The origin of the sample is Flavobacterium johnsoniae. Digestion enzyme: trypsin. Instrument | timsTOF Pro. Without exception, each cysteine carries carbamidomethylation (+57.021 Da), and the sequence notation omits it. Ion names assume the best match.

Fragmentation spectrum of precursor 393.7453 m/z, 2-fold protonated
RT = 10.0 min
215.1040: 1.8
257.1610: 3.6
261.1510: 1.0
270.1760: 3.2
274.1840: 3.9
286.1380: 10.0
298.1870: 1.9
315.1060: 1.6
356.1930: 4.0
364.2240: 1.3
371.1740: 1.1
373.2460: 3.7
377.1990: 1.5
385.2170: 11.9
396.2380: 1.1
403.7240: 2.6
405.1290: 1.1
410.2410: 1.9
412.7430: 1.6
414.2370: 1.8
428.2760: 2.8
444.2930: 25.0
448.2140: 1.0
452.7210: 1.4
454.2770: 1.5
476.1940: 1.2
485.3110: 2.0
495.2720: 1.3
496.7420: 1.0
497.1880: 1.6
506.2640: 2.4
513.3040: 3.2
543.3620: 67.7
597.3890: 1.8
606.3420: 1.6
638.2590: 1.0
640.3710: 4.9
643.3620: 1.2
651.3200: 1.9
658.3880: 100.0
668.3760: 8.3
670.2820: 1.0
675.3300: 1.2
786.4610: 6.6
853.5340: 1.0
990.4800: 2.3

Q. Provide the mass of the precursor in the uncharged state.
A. The calculation (m/z − 1.00728) × 2 returns 785.476 Da.

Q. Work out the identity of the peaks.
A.
274.1840 → y2 +VR
444.2930 → y4 +AV
543.3620 → y5 +V
658.3880 → y6 +D
414.2370 → b4
513.3040 → b5 +V
257.1610 → y2-NH3
485.3110 → a5
215.1040 → int(DV)
286.1380 → int(DVA)

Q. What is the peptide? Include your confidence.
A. KDVAVVR (firm)

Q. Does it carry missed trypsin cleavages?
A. Total missed: 1 (after K1).